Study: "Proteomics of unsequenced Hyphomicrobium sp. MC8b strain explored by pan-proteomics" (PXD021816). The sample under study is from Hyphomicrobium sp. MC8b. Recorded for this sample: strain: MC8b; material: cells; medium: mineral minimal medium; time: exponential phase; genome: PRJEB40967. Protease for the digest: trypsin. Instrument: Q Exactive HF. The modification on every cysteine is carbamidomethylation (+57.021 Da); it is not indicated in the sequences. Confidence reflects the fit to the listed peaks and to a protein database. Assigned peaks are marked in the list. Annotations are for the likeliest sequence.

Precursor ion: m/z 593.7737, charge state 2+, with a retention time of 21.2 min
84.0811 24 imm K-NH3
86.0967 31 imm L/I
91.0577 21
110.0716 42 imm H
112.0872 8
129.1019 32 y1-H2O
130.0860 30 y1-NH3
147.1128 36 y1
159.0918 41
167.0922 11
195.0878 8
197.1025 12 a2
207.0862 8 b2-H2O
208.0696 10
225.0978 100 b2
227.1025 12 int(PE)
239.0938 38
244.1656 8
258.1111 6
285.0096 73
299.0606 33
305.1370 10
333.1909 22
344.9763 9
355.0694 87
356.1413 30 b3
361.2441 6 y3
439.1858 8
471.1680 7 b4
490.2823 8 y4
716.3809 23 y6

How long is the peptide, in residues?
10 residues.

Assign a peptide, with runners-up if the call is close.
SHMDPEETLK [high]

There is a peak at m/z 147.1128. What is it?
It is y1 at m/z 147.1128: the last residue (K), charge 1+.

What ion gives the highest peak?
Peak at m/z 225.0978, assigned b2: the first 2 residues (SH), charge 1+.